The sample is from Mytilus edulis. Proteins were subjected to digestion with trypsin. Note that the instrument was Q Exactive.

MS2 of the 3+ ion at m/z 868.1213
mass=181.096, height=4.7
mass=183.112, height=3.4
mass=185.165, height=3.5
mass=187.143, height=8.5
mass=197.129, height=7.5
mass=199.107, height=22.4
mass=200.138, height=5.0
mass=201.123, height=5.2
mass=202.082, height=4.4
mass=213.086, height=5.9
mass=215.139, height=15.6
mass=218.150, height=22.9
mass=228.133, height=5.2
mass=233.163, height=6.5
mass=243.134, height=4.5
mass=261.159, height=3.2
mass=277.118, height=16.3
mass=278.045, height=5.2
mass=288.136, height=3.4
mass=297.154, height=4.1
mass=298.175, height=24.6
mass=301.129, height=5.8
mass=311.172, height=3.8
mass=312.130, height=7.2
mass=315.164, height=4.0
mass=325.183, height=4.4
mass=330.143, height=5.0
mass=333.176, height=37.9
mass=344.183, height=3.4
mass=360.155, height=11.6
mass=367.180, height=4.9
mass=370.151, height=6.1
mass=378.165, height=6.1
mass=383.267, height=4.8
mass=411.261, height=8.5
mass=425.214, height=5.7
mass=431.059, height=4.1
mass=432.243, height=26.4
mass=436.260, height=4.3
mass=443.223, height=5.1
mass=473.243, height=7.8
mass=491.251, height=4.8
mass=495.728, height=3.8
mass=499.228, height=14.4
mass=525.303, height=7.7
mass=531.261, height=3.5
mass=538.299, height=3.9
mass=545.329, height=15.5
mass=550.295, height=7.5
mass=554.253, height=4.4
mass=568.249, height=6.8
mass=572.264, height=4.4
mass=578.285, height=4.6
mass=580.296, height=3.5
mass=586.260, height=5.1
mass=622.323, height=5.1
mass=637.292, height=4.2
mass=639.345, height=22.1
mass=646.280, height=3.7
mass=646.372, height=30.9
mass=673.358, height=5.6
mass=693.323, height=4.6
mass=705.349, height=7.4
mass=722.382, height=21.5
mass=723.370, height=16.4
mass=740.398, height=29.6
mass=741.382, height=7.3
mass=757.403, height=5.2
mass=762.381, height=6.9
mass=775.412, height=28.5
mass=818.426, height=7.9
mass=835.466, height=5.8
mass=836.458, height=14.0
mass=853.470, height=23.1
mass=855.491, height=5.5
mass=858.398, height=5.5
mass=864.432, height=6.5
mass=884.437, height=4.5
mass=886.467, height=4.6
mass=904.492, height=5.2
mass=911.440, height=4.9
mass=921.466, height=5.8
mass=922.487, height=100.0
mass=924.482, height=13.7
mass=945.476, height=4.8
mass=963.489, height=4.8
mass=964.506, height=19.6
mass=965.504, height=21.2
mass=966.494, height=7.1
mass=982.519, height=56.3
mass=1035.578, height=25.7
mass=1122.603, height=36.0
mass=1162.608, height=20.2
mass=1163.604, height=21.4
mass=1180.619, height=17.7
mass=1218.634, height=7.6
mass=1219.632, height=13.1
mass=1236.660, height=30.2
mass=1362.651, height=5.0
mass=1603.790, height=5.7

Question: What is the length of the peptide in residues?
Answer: The peptide has 23 residues.

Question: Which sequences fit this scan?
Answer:
  TPVINNTIEPTWNSIFETIVDAK - 99%

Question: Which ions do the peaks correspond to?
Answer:
m/z 181.096: b2-18
m/z 187.143: int(TI-28)
m/z 197.129: int(PV)
m/z 199.107: b2
m/z 200.138: y2-18
m/z 201.123: y2-17
m/z 202.082: int(NS)
m/z 215.139: int(TI)
m/z 218.150: y2
m/z 228.133: int(IN)
m/z 233.163: int(IF-28)
m/z 243.134: int(IE)
m/z 261.159: int(IF)
m/z 277.118: int(FE)
m/z 288.136: int(TW)
m/z 298.175: b3
m/z 301.129: int(WN)
m/z 312.130: int(NNT-18)
m/z 315.164: y3-18
m/z 330.143: int(NNT)
m/z 333.176: y3
m/z 344.183: int(TIE)
m/z 360.155: int(FET-18)
m/z 378.165: int(FET)
m/z 383.267: a4
m/z 411.261: b4
m/z 432.243: y4
m/z 443.223: int(INNT)
m/z 491.251: int(IFET)
m/z 499.228: int(PTWN)
m/z 525.303: b5
m/z 538.299: int(PVINN)
m/z 545.329: y5
m/z 586.260: int(PTWNS)
m/z 622.323: b6-17
m/z 639.345: b6
m/z 646.372: y6
m/z 722.382: b7-18
m/z 723.370: b7-17
m/z 740.398: b7
m/z 757.403: y7-18
m/z 762.381: y13(2+)
m/z 775.412: y7
m/z 835.466: b8-18
m/z 836.458: b8-17
m/z 853.470: b8
m/z 922.487: y8
m/z 964.506: b9-18
m/z 965.504: b9-17
m/z 982.519: b9
m/z 1035.578: y9
m/z 1122.603: y10
m/z 1162.608: b11-18
m/z 1163.604: b11-17
m/z 1180.619: b11
m/z 1218.634: y11-18
m/z 1219.632: y11-17
m/z 1236.660: y11
m/z 1603.790: y14-17